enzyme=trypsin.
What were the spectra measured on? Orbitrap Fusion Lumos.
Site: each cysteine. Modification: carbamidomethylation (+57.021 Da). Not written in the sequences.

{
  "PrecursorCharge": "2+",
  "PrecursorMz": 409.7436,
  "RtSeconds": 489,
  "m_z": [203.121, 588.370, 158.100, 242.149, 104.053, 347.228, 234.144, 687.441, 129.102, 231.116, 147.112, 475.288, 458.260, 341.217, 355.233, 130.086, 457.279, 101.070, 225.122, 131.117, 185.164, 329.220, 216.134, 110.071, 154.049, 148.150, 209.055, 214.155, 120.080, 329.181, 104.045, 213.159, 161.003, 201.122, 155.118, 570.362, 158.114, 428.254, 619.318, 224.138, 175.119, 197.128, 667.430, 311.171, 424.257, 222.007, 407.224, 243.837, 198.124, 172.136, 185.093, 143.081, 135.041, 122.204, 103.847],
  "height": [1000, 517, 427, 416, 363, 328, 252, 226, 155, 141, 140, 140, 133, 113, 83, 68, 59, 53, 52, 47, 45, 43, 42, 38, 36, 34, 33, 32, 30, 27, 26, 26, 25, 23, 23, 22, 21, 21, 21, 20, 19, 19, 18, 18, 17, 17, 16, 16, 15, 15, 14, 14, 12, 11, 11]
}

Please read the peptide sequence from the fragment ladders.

Converting the precursor at m/z 409.7436 (2+) to neutral mass gives 817.473 Da.

From a start of water plus a proton (19.018), the y ions read from the C-terminal end:
y1 147.112: +128.094 = K
y2 234.144: +87.032 = S
y3 347.228: +113.084 = L/I
y4 475.288: +128.060 = Q
y5 588.370: +113.082 = L/I
y6 687.441: +99.071 = V
Mass difference, last y ion to MH+: 131.04 = M

Assigned peptide MVLQLSK, theoretical mass 817.473 Da. Telling L from I takes more than these masses.

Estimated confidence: 99%
Annotated peaks: 147.112: y1 +K, 234.144: y2 +S, 347.228: y3 +L, 475.288: y4 +Q, 588.370: y5 +L, 687.441: y6 +V, 231.116: b2 +MV, 129.102: y1-H2O, 130.086: y1-NH3, 216.134: y2-H2O, 329.220: y3-H2O, 457.279: y4-H2O, 458.260: y4-NH3, 570.362: y5-H2O, 203.121: a2, 185.164: VL-CO internal, 201.122: LS internal, 213.159: VL internal, 214.155: LQ-CO internal, 242.149: LQ internal, 311.171: QLS-H2O internal, 329.181: QLS internal, 341.217: VLQ internal, 355.233: LQL internal, 101.070: imm Q, 104.053: imm M